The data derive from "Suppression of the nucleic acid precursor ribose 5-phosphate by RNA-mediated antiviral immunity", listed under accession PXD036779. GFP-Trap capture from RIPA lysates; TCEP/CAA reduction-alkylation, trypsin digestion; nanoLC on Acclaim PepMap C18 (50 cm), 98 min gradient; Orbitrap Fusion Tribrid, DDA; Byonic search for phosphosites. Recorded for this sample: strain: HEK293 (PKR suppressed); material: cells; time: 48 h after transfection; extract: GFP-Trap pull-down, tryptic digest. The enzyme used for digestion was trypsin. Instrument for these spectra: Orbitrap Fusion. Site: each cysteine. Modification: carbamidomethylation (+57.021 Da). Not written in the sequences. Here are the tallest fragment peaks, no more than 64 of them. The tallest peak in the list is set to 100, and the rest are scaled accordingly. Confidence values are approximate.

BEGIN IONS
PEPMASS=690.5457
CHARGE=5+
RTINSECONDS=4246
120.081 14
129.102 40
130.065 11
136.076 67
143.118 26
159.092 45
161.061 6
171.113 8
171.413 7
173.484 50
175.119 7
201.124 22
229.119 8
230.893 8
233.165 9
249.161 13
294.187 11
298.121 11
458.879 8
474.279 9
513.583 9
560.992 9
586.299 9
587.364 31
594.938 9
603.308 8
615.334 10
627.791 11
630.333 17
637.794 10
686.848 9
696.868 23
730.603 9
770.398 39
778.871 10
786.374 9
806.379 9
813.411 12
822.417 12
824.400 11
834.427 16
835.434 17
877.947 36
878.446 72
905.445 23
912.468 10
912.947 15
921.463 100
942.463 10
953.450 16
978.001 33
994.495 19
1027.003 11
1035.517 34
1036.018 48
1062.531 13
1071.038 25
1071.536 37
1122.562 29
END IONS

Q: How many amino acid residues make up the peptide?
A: Number of residues: 30.

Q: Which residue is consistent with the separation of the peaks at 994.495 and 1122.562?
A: Observed difference: 128.067. Matching residue: glutamine (Q). Residue mass: 128.059.

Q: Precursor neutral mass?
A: 3447.692 Da, which is the difference m/z − 1.00728 multiplied by 5.

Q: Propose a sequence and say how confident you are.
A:
  AVTLHDQGTAQWADLSSQFYLREEDIGKNR: 99%

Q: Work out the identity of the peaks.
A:
120.08  F immonium
136.08  Y immonium
143.12  a2
159.09  W immonium
171.11  b2
175.12  y1
201.12  int VT
229.12  int DL
294.19  y5++
474.28  y4
587.36  y5
615.33  y10++
696.87  y11++
770.40  y12++
822.42  b8
834.43  y13++
877.95  y14++
878.45  y14++ isotope
905.45  b9-H2O
912.95  y15-NH3++
921.46  y15++
942.46  y8-H2O
978.00  y16++
994.50  b10
1027.00  y17-NH3++
1035.52  y17++
1036.02  y17++ isotope
1062.53  y18-NH3++
1071.04  y18++
1071.54  y18++ isotope
1122.56  b11

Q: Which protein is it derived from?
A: Ubiquitin-like modifier-activating enzyme 1 (UBA1, P22314), residues 98 to 127.